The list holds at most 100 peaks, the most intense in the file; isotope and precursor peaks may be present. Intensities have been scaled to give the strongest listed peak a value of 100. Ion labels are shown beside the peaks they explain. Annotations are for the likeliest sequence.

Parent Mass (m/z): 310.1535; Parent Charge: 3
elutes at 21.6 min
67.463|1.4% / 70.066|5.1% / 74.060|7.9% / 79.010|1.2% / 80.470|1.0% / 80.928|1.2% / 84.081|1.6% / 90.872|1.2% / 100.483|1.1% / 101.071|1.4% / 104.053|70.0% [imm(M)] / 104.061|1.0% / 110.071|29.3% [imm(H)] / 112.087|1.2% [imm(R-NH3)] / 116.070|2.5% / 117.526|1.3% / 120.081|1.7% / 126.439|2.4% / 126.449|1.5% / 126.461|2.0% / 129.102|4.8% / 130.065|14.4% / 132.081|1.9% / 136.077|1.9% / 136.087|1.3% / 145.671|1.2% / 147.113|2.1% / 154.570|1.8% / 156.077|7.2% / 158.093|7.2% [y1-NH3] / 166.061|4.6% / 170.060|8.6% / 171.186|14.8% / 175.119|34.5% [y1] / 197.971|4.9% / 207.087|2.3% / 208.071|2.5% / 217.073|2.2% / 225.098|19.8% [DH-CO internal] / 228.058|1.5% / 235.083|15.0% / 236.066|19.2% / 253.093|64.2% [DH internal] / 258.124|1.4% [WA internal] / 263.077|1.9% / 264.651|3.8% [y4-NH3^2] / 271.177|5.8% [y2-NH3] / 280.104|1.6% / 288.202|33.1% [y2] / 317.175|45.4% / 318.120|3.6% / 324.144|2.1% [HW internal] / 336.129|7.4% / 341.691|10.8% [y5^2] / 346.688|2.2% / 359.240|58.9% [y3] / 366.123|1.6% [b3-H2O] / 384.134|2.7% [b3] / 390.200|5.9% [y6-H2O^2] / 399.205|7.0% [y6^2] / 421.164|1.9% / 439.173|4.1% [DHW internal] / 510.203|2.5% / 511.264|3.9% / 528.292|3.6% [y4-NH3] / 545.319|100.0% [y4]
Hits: {"MDHWALR": "confident"}
Modified residues: none
Elemental formula: C41H61N13O10S
Theoretical neutral mass: 927.4385 Da
Mass error: +0.2 ppm
Share of listed intensity explained: 68%
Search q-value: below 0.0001
Source protein: RmlD-like substrate binding domain-containing protein (SMACR_03246, A0A8S8ZUG2)
Protein positions: 288-294

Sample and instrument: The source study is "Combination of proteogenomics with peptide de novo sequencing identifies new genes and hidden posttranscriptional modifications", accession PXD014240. Taxon: Sordaria macrospora. The sample: strain: R19027 (wild type); genotype: wild type; genome: PRJNA391581; material: mycelium; time: 7 days; medium: BMM liquid medium; method: trypsin digestion, pH 8. Enzymatic digestion was performed using trypsin.